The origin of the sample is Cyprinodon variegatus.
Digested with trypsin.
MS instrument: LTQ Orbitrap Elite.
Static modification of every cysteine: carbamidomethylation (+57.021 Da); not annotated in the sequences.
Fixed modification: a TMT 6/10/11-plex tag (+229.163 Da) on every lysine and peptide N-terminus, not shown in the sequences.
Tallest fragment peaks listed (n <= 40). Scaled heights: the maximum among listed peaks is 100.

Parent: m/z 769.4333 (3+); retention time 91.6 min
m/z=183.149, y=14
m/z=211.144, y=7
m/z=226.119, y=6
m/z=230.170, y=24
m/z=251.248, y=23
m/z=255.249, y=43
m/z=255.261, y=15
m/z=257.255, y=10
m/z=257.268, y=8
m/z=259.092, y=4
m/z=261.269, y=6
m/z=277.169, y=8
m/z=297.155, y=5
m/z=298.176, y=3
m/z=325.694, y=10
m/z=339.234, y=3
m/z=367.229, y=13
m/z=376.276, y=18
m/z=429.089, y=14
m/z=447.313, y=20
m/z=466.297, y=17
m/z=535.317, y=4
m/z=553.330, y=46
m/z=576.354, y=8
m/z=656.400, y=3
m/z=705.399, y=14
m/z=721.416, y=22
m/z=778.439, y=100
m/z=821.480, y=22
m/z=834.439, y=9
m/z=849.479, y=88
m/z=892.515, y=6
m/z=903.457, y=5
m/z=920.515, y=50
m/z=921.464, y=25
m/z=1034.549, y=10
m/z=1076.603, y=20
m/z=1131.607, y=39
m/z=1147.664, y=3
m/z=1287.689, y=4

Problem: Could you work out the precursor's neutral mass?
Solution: Neutral mass = 3 × (m/z − 1.00728) = 2305.278 Da.

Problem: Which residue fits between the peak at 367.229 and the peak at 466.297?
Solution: The interval measures 99.068 and matches valine (V), residue mass 99.068.

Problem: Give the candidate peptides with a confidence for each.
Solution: HVSPAGAAVGVPLSEEEAK
Conf.: very strong

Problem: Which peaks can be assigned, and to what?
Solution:
183.149,internal-PL-CO
211.144,internal-PL
226.119,internal-PAG
230.170,whole tag
259.092,internal-EE
277.169,b3^2
297.155,internal-PAGA
298.176,internal-PLS
325.694,b4^2
339.234,a1
367.229,b1
376.276,y1
447.313,y2
466.297,b2
535.317,b3-H2O
553.330,b3
576.354,y3
705.399,y4
721.416,b5
778.439,b6
821.480,a7
834.439,y5
849.479,b7
892.515,a8
903.457,y6-H2O
920.515,b8
921.464,y6
1034.549,y7
1076.603,b10
1131.607,y8
1287.689,y10

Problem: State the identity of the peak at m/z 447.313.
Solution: What appears at m/z 447.313 is y2, namely the last 2 residues (AK), charge 1+.

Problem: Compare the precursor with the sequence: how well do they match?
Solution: The deviation from the calculated m/z of 769.4301 is +4.2 ppm.

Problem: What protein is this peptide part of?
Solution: Bifunctional purine biosynthesis protein ATIC (A0A3Q2CR96), residues 267 to 285; number of other genes with the same peptide: 1.